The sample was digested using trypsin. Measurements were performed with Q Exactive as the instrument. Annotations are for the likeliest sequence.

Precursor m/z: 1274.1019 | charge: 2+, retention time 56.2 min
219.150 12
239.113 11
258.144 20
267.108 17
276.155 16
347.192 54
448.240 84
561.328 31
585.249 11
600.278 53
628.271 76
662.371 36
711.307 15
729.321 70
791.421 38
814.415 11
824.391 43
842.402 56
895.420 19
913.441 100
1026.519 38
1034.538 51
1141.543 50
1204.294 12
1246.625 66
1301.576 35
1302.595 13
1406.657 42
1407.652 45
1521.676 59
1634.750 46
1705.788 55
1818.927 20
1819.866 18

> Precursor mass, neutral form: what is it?
Evaluating 2 × (m/z − 1.00728) gives 2546.189 Da.

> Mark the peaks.
276.155 [y2], 347.192 [y3], 448.240 [y4], 561.328 [y5], 662.371 [y6], 791.421 [y7], 1034.538 [y10], 1246.625 [y12], 1406.657 [y13], 1521.676 [y14], 1634.750 [y15], 1705.788 [y16], 628.271 [b5], 729.321 [b6], 842.402 [b7], 913.441 [b8], 1026.519 [b9], 1141.543 [b10], 1301.576 [b11], 258.144 [y2-H2O], 711.307 [b6-H2O], 824.391 [b7-H2O], 895.420 [b8-H2O], 219.150 [a2], 600.278 [a5], 239.113 [int HT], 267.108 [int EH], 585.249 [int PDGSVE], 1407.652 [y13 13C]

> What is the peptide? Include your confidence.
1. FVDEHTLALDC(+57.02)PDGSVETLTAEK, 99%